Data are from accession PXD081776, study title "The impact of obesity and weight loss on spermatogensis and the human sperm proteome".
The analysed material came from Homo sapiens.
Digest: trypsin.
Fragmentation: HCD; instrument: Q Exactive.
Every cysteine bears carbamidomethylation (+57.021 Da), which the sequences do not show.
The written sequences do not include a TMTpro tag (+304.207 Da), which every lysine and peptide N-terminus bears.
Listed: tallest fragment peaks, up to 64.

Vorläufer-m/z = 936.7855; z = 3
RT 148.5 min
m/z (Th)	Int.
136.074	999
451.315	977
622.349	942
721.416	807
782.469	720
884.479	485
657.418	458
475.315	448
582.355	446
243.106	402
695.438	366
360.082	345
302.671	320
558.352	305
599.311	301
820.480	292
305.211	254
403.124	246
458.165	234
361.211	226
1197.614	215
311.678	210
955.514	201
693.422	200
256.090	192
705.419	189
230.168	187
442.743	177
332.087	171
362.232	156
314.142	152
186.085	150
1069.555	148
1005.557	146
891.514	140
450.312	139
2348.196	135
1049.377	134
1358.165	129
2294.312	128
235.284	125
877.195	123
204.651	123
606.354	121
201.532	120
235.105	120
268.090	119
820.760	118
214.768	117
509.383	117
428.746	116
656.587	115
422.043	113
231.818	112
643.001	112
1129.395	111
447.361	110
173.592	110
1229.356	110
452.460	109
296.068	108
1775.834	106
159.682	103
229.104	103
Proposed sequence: GLM[+15.9949]VYANQVAS[+79.9663]DMM[+15.9949]VSLMK
P(correct): 60%
Not ruled out: GLM[+15.9949]VYANQVAS[+79.9663]DM[+15.9949]MVSLMK 40%
From protein: A-kinase anchor protein 4 (AKAP4, Q5JQC9)
Location: 332-350
Peak labels under the best match: 136.074 (immonium Y), 186.085 (AN internal), 235.105 (YA internal), 243.106 (NQ internal), 305.211 (tag ion), 314.142 (ANQ internal), 362.232 (b1), 451.315 (y1), 475.315 (b2), 558.352 (b3-CH4SO), 582.355 (y2), 622.349 (b3), 657.418 (b4-CH4SO), 693.422 (a4), 695.438 (y3), 721.416 (b4), 782.469 (y4), 820.480 (b5-CH4SO), 884.479 (b5), 891.514 (b6-CH4SO), 955.514 (b6), 1005.557 (b7-CH4SO), 1069.555 (b7), 1197.614 (b8)